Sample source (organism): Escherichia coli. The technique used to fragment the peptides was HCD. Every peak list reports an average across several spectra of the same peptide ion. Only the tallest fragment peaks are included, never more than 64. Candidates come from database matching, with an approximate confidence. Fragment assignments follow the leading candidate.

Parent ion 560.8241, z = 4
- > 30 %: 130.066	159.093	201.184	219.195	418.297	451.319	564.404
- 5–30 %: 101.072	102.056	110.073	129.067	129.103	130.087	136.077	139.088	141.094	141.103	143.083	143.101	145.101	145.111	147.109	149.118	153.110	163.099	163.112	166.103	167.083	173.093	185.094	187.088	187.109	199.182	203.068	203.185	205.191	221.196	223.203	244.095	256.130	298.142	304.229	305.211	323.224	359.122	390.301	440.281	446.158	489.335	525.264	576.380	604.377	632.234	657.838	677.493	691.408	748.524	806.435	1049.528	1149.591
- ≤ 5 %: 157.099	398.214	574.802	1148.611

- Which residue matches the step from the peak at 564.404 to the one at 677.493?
  The spacing of 113.089 matches leucine or isoleucine (L/I), whose residue mass is 113.084.

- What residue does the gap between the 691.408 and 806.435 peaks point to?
  Gap: 115.027 | Match: aspartate (D) | Residue mass: 115.027

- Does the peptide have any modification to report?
  Yes, the peptide is modified: an iTRAQ 8-plex tag on the N-terminus and an iTRAQ 8-plex tag on K15.

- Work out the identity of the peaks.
  451.319 y1
564.404 y2
677.493 y3
748.524 y4
418.297 b1
604.377 b2
691.408 b3
806.435 b4
1049.528 b6
390.301 a1
576.380 a2
143.083 internal AA
145.101 internal TA-CO
173.093 internal TA
203.068 internal SD
244.095 internal DQ
359.122 internal DQD
446.158 internal SDQD
101.072 Q immonium
159.093 W immonium
305.211 cleaved tag

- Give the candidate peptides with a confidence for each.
  (+304.21)-LWSDQDVTTAAALLK(+304.21)
Confidence: 99%
Other candidates: none

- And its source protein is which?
  Protein HemX (hemX, P09127), residues 149 to 163.